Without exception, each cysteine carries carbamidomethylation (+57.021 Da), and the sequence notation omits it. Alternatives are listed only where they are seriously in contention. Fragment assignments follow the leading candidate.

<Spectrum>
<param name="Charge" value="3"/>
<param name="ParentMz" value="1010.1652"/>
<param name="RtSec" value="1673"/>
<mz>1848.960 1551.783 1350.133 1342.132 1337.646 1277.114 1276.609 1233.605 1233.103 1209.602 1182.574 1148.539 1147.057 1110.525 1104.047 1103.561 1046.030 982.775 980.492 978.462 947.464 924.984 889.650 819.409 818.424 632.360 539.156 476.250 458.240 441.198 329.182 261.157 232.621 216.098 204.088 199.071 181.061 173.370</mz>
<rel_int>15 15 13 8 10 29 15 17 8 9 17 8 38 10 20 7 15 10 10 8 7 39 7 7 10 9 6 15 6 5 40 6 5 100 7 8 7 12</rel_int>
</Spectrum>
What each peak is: b2-NH3 = 199.071 | b2 = 216.098 | b3 = 329.182 | b4-H2O = 458.240 | b4 = 476.250 | y9 = 1110.525 | y10 = 1209.602 | y22 2+ = 1233.605 | y23 2+ = 1277.114 | y11 = 1337.646 | y24-NH3 2+ = 1342.132 | y13 = 1551.783
Top candidate: SQIFSTAADNQNTVTIQVFEGERPM[Oxidation]TK (0.90)
PTMs: oxidation on M25 | Formula: C129H206N36O46S | Calculated monoisotopic mass: 3027.4608 Da | Intensity explained: 46% | Measured neutral mass: 3027.474 Da | Residues the ladder does not order: S1-Q2, T6-V14, T15-I16, F19-K27

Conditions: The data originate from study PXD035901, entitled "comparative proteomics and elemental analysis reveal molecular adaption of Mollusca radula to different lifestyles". Sample organism: Acyrthosiphon pisum. Proteomics of mollusc radulae compares the nonmineralized octopus radula with the iron-mineralized chiton radula to find proteins linked to mineralization and feeding lifestyle. This deposit holds a single label-free run of chiton radula. Recorded for this sample: material: radula. The digesting enzyme was trypsin. Data were collected with HCD fragmentation on LTQ Orbitrap Velos.